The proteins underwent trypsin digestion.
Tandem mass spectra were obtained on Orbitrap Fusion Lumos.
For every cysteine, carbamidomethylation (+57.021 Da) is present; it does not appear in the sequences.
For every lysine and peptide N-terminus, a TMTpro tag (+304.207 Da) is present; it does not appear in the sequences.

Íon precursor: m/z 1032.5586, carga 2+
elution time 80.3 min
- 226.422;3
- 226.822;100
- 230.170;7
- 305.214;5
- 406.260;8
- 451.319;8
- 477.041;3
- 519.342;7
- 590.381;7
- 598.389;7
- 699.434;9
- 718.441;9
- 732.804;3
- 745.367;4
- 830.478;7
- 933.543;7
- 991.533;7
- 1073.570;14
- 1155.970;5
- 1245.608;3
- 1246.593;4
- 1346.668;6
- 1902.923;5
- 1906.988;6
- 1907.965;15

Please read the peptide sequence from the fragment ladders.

The precursor ion at m/z 1032.5586 carries charge 2+, so its neutral mass is 2063.103 Da.

y series, read from the C-terminus, beginning at water plus a proton (19.018):
y1 451.319: +432.301 = K(+304.21)
y2 598.389: +147.070 = F
y3 699.434: +101.045 = T
y4 830.478: +131.044 = M
y6 1073.570: +243.092 = tentatively D + Q, or E + N, or G + W, order unknown
y8 1245.608: +172.038 = tentatively D + G, order unknown
y9 1346.668: +101.060 = T
Remaining mass between the last y ion and MH+: 717.44 = an unresolved gap

b-ion ladder, read starting at the N-terminus, from a single proton (1.007):
b1 406.260: +405.253 = T with the terminal +304.21
b2 519.342: +113.082 = L/I
b3 590.381: +71.039 = A
b4 718.441: +128.060 = Q
b 991.533: +273.092 = tentatively S + W, order unknown

These singly charged ions give only part of the sequence: TLAQT[172.038][243.092]MTFK. Mass does not tell L from I, so L stands for either.

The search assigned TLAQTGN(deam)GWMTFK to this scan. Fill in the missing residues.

172.038: GN(deam), 172.048 by calculation
243.092: GW, 243.101 by calculation
Calculated mass 2063.101 Da; observed 2063.103 Da.

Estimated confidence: 0.99
Fragment annotation: {"451.319": "y1", "598.389": "y2", "699.434": "y3", "830.478": "y4", "1073.570": "y6", "1245.608": "y8", "1346.668": "y9", "406.260": "b1", "519.342": "b2", "590.381": "b3", "718.441": "b4", "991.533": "b7", "305.214": "intact tag"}